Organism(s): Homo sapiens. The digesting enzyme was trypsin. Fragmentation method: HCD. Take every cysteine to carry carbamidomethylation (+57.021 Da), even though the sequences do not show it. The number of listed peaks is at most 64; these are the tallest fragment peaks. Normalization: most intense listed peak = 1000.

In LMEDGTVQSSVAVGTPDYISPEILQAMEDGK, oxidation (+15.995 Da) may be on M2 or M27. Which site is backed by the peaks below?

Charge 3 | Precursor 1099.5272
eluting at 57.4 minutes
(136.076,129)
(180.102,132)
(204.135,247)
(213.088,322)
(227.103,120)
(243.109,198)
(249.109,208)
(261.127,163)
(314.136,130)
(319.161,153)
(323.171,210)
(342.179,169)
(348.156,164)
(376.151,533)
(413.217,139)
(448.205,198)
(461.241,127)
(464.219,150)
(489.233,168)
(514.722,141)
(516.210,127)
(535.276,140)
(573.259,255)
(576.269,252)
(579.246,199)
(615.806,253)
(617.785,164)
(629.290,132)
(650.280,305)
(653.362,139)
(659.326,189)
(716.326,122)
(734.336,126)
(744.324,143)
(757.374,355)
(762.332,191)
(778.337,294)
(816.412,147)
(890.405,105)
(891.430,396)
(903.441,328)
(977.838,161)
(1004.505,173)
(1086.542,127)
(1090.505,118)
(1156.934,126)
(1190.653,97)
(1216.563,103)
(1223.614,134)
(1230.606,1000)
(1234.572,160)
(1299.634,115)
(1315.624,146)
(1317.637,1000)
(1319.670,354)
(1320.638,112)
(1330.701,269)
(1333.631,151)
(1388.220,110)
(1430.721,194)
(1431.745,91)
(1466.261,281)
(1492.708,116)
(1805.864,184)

Site: M2. Peptide: LM[+15.9949]EDGTVQSSVAVGTPDYISPEILQAMEDGK. On the basis of y8 at 891.430, y16^2+ at 903.441 and y11 at 1230.606, the site that fits is M2, not M27.

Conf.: 0.99
Ion assignments:
y2: 204.14
y3: 319.16
y4: 448.21
y5: 579.25
y6: 650.28
y7: 778.34
y8: 891.43
y9: 1004.51
y11: 1230.61
y11^2+: 615.81
y12: 1317.64
y12^2+: 659.33
y13: 1430.72
y16: 1805.86
y16^2+: 903.44
b2: 261.13
b7: 762.33
b8: 890.41
b12: 1234.57
b13: 1333.63
y12-H2O: 1299.63
b7-H2O: 744.32
b12-H2O: 1216.56
b13-H2O: 1315.62
a7: 734.34
PD internal: 213.09
PE internal: 227.10
TPD internal: 314.14
PDY internal: 376.15
YISP internal: 461.24
PDYI internal: 489.23
PDYIS internal: 576.27
immonium Y: 136.08